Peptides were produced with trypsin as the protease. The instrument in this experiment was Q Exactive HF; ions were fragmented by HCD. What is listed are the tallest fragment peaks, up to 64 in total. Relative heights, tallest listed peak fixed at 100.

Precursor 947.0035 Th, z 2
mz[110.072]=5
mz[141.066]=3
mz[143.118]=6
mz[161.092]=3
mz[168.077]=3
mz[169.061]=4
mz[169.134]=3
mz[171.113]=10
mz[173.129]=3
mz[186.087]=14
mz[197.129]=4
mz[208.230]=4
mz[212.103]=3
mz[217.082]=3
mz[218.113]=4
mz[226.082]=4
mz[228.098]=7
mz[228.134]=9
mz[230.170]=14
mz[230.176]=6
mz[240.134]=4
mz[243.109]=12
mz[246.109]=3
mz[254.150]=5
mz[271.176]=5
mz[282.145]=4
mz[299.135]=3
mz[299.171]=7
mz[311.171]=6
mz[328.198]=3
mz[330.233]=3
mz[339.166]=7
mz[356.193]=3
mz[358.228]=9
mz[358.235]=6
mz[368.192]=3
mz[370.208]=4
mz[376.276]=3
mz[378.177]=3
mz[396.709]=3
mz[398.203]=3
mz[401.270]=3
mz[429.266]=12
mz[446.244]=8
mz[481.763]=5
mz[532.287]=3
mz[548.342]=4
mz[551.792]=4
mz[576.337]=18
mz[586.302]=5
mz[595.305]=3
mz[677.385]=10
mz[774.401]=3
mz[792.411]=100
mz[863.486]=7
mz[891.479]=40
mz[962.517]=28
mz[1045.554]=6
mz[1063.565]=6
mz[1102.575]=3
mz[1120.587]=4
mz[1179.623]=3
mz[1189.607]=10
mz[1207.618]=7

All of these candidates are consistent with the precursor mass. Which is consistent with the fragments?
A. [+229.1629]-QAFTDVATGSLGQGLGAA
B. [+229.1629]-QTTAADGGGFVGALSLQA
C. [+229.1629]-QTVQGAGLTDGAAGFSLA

[+229.1629]-QAFTDVATGSLGQGLGAA, listed as A.

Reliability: 99%
What each peak is:
mz,ion
143.118,internal VA-CO
161.092,y(2)
171.113,internal VA
186.087,internal GQ
217.082,internal TD
218.113,y(3)
228.098,internal TGS-H2O
228.134,internal GLG
230.170,tag ion
243.109,internal GQG
246.109,internal TGS
299.171,internal LGQ
330.233,a(1)
356.193,internal LGQG
358.228,b(1)
401.270,a(2)
429.266,b(2)
548.342,a(3)
576.337,b(3)
677.385,b(4)
774.401,b(5)-H2O
792.411,b(5)
863.486,a(6)
891.479,b(6)
962.517,b(7)
1045.554,b(8)-H2O
1063.565,b(8)
1102.575,b(9)-H2O
1120.587,b(9)
1179.623,a(10)
1189.607,b(10)-H2O
1207.618,b(10)